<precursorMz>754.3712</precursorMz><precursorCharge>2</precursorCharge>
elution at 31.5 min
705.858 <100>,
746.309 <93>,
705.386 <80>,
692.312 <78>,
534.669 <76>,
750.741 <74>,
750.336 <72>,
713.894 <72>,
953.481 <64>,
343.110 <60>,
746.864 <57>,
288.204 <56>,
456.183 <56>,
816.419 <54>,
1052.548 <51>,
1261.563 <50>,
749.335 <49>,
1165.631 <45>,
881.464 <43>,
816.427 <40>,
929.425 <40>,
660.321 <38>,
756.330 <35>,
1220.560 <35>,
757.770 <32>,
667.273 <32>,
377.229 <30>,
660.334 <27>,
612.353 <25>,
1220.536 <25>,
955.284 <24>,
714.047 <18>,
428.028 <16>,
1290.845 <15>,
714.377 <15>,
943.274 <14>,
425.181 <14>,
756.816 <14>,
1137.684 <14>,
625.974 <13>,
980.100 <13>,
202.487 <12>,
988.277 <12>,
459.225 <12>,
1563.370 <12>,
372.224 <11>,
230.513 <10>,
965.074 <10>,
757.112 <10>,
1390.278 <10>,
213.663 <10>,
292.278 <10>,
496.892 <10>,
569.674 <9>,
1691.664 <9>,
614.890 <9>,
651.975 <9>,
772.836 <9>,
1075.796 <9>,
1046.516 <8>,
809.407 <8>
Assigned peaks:
| m/z | ion |
|---|---|
| 288.204 | y2 |
| 343.110 | b2 |
| 456.183 | b3 |
| 660.334 | y5 |
| 692.312 | b5 |
| 705.386 | precursor-H3PO4++ |
| 749.335 | b6 |
| 816.419 | y7 |
| 953.481 | y8 |
| 1052.548 | y9 |
| 1165.631 | y10 |
| 1220.536 | b10 |
Interpretation: VY[Phospho]IVHGVQEDLR, 0.99
Calculated mass: 1506.7232 Da | Intensity explained: 33% | Backbone bonds with an ion: 7 of 11 | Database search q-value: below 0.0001 | Protein match: Exosome complex component RRP42 (EXOSC7, Q15024) | Position in protein: 12-23 | Precursor neutral mass: 1506.728 Da | Residues whose order the peaks leave open: V1-Y2, Q8-D10, L11-R12

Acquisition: Sampled organism(s): Homo sapiens. The sample: strain: HEK293T; material: cell lysate; extract: TiO2 phosphopeptide enrichment. Enzyme: trypsin.